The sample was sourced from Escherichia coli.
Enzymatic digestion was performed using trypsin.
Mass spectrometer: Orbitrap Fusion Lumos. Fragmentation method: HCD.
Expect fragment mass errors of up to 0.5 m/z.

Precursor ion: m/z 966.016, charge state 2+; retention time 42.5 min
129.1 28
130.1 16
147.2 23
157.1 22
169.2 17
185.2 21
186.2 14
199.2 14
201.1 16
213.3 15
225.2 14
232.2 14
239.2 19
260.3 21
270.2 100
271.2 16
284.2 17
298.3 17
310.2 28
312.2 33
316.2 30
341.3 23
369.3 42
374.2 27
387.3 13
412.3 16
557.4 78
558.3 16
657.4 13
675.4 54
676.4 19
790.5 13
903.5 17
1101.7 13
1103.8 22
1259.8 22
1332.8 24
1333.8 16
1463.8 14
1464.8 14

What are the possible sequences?
GVLVVMNDTVLDGRDVTK (0.99)

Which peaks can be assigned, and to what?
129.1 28 a(2) or y(1)-H2O
130.1 16 none
147.2 23 y(1)
157.1 22 b(2)
169.2 17 none
185.2 21 none
186.2 14 none
199.2 14 none
201.1 16 none
213.3 15 none
225.2 14 none
232.2 14 none
239.2 19 none
260.3 21 none
270.2 100 b(3)
271.2 16 none
284.2 17 none
298.3 17 none
310.2 28 none
312.2 33 none
316.2 30 none
341.3 23 a(4)
369.3 42 b(4)
374.2 27 none
387.3 13 none
412.3 16 none
557.4 78 none
558.3 16 none
657.4 13 y(6)-H2O
675.4 54 y(6)
676.4 19 y(6) isotope
790.5 13 y(7)
903.5 17 y(8)
1101.7 13 none
1103.8 22 y(10)
1259.8 22 none
1332.8 24 y(12)
1333.8 16 y(12) isotope
1463.8 14 y(13)
1464.8 14 y(13) isotope

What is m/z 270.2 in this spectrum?
The peak at m/z 270.2 is assigned to b(3), which represents the first 3 residues (GVL), charge 1+.

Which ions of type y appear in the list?
y1, y6, y7, y8, y10, y12 and y13.